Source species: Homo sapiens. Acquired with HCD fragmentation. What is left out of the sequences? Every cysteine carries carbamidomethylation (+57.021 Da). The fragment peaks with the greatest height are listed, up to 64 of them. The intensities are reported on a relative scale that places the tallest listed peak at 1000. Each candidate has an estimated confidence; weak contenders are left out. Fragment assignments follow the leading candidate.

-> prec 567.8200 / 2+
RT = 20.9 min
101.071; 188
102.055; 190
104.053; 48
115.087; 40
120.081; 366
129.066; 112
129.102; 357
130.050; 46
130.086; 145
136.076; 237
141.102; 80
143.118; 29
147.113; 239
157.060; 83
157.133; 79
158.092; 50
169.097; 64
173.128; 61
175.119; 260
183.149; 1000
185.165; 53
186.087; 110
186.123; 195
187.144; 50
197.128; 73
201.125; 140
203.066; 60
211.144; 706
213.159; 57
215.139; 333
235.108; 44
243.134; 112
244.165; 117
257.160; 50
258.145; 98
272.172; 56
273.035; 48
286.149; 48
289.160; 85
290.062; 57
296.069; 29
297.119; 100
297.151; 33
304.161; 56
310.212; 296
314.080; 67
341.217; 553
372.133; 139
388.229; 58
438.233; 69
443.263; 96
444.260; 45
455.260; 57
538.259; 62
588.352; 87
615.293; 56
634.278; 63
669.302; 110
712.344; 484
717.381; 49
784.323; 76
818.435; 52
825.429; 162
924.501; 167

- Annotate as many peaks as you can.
  a2 = 183.149, b2 = 211.144, y3 = 341.217, y6 = 712.344, y1-H2O = 129.102, b3 = 310.212, y1 = 147.113, y8 = 924.501, y7 = 825.429, y1-NH3 = 130.086, int(PCN) = 372.133, y2 = 244.165, y4-NH3 = 438.233, y4 = 455.260, int(IV) = 213.159, y5 = 615.293, int(IV-CO) = 185.165

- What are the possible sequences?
  PIVLPCNPPK
Confidence: almost certain

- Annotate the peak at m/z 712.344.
  The m/z 712.344 peak is y6, meaning the last 6 residues (PCNPPK), charge 1+.

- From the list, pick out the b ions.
  b2 and b3.

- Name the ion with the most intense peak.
  m/z: 183.149 | Ion: a2 | Description: the first 2 residues (PI), charge 1+, minus CO

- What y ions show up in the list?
  y1, y2, y3, y4, y5, y6, y7 and y8.